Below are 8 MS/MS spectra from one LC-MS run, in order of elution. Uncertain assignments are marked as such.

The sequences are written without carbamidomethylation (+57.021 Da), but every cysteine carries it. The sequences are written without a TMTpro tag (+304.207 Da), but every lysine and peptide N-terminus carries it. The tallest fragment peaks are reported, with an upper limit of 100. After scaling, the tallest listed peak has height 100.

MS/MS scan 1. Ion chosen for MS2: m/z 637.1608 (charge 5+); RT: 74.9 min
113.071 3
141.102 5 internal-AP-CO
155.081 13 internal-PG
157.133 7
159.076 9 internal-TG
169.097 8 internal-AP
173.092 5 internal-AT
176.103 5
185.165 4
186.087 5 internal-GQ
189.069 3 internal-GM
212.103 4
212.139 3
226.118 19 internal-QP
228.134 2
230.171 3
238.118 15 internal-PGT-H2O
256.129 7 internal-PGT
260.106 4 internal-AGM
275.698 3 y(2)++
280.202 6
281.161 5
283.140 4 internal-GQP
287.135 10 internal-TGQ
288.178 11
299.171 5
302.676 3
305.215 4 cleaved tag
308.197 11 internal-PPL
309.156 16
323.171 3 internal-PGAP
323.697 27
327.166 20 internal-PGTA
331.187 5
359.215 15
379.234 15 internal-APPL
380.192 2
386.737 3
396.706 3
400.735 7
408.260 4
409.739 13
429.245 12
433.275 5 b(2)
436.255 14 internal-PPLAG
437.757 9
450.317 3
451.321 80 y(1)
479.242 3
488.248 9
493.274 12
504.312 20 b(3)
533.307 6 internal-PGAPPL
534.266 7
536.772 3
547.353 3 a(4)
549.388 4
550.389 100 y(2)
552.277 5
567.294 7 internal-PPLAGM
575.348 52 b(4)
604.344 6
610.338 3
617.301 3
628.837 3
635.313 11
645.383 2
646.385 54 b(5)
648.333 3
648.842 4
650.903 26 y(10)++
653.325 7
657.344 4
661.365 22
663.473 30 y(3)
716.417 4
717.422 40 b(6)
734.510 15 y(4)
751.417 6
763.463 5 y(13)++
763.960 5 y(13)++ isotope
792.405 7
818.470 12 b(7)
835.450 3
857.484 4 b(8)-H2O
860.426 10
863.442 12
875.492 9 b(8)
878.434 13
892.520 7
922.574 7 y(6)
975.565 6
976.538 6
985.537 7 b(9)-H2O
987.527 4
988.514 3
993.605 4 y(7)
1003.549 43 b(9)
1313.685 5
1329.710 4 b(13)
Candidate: GAAAAATGQPGTAPAGTPGAPPLAGMAIVK via the M+1 peak
P(correct): 99%
Taxon: Homo sapiens; Stretches of unproven order: G1-A2, P10-A13, P14-T17, P18-A20, P21-L23, G25-M26

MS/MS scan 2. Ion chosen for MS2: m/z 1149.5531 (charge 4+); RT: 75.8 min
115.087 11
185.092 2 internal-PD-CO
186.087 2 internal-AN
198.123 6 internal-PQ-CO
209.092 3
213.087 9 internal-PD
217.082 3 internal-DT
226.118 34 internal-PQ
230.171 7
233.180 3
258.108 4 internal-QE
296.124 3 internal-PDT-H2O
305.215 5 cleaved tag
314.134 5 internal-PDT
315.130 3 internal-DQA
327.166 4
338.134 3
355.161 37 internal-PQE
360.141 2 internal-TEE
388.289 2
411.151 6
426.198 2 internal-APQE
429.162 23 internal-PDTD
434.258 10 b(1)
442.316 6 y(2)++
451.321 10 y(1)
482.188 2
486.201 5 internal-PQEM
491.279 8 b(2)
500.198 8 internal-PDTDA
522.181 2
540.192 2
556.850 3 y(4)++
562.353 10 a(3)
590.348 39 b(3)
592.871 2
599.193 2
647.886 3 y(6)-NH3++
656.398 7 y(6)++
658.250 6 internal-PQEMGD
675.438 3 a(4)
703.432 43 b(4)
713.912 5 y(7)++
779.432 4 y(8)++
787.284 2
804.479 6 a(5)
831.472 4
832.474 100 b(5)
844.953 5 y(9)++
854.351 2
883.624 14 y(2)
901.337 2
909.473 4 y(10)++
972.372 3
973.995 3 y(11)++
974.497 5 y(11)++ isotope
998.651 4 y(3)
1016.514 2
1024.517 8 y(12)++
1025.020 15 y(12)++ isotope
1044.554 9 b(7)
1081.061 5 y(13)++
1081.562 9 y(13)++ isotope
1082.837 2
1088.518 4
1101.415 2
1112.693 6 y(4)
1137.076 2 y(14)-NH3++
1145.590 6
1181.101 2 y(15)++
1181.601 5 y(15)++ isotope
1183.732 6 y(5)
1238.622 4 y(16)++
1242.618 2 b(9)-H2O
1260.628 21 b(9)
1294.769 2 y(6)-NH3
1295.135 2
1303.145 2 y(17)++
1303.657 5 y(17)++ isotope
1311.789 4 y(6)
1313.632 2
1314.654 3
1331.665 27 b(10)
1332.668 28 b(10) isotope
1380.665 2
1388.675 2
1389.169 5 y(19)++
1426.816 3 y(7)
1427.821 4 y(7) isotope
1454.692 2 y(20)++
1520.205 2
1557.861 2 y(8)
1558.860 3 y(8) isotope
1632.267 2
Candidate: EGVIEPDTDAPQEMGDEN(deam)AEITEEMMDQANDKK via the M+2 peak
P(correct): 55%
Also possible: EGVIEPDTDAPQEMGDENAEITEEMMDQANDKK via the M+3 peak (35%)
The extra dalton could be deamidation or an isotope peak.
Taxon: Homo sapiens

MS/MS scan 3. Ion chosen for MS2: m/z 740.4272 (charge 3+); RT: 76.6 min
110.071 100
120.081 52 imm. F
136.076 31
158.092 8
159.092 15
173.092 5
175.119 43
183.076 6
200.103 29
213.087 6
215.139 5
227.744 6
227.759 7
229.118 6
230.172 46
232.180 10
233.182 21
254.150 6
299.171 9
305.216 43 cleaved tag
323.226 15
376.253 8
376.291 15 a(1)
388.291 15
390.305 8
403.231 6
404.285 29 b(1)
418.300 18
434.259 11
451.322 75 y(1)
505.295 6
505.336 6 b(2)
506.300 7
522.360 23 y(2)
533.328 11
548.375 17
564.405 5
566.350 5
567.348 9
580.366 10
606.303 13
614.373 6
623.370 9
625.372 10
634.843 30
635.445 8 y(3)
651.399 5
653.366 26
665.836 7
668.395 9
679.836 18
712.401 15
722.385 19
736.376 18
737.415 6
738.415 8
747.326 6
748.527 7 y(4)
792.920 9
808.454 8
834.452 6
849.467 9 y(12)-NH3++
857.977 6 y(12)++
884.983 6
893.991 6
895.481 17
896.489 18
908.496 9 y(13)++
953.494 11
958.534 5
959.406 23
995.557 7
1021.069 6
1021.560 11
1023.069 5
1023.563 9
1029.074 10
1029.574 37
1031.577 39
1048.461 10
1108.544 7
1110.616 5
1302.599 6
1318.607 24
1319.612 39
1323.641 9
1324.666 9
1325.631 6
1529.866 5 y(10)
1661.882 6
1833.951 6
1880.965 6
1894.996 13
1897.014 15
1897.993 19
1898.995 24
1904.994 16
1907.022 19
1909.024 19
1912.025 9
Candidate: VTGQNQEQFLLLAK + a sodium ion in place of a proton (+21.982 Da) (site open)
P(correct): 75%

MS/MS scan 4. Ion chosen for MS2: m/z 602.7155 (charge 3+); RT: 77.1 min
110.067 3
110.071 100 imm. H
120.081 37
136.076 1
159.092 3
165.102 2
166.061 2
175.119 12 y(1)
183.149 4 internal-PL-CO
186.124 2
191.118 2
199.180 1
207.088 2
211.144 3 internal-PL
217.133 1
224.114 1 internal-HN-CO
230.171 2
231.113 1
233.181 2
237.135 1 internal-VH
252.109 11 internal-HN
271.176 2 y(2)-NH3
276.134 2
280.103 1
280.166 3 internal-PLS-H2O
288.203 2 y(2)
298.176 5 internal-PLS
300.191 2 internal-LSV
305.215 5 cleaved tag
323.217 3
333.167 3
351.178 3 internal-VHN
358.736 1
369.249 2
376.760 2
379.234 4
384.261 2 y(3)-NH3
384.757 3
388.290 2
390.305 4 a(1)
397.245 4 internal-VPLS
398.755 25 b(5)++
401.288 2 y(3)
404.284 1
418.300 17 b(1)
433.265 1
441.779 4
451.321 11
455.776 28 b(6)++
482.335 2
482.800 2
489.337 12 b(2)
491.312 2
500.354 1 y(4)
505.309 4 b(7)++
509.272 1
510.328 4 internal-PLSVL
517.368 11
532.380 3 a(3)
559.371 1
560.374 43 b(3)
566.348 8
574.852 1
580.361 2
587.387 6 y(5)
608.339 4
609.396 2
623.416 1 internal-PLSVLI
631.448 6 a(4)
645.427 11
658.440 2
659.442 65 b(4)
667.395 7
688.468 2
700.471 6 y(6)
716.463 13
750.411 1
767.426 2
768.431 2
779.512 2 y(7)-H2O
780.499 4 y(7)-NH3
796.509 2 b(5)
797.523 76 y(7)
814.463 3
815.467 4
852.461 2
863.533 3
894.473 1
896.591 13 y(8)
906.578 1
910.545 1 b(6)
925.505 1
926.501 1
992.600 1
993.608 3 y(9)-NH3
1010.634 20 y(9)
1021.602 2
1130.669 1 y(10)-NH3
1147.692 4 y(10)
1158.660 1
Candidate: IAAVHNVPLSVLIR
P(correct): 99%
Taxon: Homo sapiens; Stretches of unproven order: none

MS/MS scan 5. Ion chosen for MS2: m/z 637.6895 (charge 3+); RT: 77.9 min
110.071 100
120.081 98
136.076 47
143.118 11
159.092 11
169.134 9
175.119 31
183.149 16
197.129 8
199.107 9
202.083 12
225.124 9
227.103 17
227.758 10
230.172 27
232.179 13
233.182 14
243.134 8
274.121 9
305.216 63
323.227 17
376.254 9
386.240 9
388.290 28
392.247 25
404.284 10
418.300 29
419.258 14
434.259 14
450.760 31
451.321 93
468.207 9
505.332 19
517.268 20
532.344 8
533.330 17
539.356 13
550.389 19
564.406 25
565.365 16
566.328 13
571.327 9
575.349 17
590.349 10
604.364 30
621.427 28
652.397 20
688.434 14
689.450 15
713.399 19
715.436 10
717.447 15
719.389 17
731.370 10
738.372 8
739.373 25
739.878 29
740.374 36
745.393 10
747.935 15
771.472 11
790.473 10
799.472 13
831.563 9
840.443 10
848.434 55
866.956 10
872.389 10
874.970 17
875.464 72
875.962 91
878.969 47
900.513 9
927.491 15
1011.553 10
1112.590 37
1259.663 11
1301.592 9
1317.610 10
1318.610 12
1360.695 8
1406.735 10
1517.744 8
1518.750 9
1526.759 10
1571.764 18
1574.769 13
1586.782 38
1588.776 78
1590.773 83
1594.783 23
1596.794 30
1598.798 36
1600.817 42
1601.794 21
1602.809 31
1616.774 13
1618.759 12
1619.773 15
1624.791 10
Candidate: no peptide assigned

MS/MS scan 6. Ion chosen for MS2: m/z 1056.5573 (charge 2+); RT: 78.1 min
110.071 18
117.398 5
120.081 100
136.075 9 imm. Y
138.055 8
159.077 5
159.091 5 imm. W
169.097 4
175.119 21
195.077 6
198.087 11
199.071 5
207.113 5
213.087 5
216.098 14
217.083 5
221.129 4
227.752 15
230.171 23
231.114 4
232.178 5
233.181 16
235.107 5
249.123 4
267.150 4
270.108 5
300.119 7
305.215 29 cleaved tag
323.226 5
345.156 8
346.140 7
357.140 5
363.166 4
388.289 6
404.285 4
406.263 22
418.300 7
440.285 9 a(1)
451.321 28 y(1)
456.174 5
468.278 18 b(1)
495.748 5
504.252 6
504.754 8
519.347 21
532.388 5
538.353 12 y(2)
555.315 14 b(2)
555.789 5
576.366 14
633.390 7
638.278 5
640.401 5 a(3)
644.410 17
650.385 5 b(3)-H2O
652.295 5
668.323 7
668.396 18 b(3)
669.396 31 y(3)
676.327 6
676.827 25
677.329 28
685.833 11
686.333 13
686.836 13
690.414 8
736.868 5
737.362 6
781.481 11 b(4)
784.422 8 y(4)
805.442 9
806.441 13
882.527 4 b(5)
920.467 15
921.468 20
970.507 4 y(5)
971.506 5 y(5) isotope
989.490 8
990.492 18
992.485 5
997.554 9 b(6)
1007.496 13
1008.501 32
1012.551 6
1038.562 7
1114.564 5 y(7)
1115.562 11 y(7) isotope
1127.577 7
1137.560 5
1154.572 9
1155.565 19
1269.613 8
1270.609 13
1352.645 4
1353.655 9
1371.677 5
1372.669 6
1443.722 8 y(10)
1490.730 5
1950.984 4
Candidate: YSLLTDGSWDMSK via the M+1 peak
P(correct): 99%
Taxon: Homo sapiens; Stretches of unproven order: G7-S8

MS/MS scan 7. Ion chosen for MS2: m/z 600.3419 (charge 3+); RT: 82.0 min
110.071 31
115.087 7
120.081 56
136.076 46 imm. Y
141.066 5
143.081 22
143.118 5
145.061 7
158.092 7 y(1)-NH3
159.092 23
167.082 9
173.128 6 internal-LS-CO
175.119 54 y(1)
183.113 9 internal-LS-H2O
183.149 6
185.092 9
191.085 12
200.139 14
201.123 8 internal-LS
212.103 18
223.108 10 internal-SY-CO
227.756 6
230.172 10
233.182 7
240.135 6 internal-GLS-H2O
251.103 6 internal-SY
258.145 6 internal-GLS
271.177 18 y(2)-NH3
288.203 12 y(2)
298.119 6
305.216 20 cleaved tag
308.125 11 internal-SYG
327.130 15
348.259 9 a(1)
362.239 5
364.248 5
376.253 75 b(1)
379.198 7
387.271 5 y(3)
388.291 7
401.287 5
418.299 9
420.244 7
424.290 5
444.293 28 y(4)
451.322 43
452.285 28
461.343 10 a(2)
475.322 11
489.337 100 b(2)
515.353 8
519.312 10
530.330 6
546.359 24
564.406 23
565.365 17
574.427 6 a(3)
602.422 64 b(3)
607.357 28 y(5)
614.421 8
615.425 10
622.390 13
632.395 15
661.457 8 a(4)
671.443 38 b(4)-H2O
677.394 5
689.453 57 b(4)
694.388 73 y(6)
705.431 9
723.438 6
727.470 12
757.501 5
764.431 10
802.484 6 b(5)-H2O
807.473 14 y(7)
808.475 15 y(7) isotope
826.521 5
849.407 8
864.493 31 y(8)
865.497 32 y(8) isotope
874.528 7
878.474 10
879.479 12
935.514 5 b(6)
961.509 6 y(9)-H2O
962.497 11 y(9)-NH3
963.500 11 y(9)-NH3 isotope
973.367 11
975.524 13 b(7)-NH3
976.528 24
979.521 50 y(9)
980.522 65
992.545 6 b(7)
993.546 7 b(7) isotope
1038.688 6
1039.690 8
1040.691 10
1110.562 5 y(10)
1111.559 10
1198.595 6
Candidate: AILSMN(deam)GLSYGVIR
P(correct): 99%
Taxon: Homo sapiens; Stretches of unproven order: none

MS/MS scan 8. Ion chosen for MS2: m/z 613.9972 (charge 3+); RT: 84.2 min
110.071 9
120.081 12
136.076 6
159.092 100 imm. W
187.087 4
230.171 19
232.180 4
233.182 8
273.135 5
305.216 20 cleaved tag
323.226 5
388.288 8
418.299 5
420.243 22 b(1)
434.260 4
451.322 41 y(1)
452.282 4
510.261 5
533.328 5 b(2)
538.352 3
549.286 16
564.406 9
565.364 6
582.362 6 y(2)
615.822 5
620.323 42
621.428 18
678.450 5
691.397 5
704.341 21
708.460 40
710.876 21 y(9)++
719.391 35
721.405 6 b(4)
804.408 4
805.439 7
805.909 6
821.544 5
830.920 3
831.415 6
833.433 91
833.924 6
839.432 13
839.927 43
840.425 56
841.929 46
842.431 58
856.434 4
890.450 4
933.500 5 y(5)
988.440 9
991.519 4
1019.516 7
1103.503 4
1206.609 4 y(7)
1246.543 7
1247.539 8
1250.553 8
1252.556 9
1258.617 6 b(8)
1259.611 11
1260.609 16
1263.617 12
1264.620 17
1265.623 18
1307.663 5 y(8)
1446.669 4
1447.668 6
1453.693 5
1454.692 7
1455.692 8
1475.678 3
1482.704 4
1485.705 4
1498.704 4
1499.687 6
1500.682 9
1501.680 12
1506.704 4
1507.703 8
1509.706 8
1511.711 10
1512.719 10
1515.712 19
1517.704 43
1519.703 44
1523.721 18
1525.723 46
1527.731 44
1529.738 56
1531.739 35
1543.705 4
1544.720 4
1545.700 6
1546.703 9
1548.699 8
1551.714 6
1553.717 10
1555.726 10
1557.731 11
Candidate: DLTSWVTEMK and a sodium ion in place of a proton (+21.982 Da), position not fixed by the fragments
P(correct): 40%

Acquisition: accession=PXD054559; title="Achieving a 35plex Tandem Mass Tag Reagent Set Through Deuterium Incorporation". In terms of species, the sample is from Homo sapiens. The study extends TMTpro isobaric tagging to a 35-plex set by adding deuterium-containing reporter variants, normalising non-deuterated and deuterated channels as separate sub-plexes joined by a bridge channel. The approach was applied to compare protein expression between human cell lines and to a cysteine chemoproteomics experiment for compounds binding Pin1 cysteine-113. Conditions of this sample: material: cells. Proteins were proteolysed with trypsin. How were the ions fragmented? By HCD.